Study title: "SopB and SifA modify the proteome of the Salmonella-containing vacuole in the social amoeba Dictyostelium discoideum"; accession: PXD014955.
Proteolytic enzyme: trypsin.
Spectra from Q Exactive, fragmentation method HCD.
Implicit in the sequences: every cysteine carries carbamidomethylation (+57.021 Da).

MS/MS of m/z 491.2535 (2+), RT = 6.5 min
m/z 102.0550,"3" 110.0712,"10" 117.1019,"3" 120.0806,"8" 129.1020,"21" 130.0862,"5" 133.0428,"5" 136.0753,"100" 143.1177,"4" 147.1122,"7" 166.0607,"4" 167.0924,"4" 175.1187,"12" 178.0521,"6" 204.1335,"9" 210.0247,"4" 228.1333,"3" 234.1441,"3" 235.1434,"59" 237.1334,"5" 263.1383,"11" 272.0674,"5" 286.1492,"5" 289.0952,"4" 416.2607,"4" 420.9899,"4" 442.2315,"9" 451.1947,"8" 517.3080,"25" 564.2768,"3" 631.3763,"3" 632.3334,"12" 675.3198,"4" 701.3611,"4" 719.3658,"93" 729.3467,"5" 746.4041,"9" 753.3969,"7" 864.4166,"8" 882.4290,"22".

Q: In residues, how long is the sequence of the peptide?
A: 8 residues.

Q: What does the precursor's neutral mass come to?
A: Multiplying (m/z − 1.00728) by 2 gives a neutral mass of 980.492 Da.

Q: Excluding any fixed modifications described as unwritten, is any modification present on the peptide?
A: Modifications to report: none.

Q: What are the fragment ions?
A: immonium Y 136.0753, y1 175.1187, a2 235.1434, b2 263.1383, y2-NH3 286.1492, y3 416.2607, y4 517.3080, y5 632.3334, y6-H2O 701.3611, y6 719.3658, y7-H2O 864.4166, y7 882.4290

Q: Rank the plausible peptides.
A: VYSDTIQR (99%)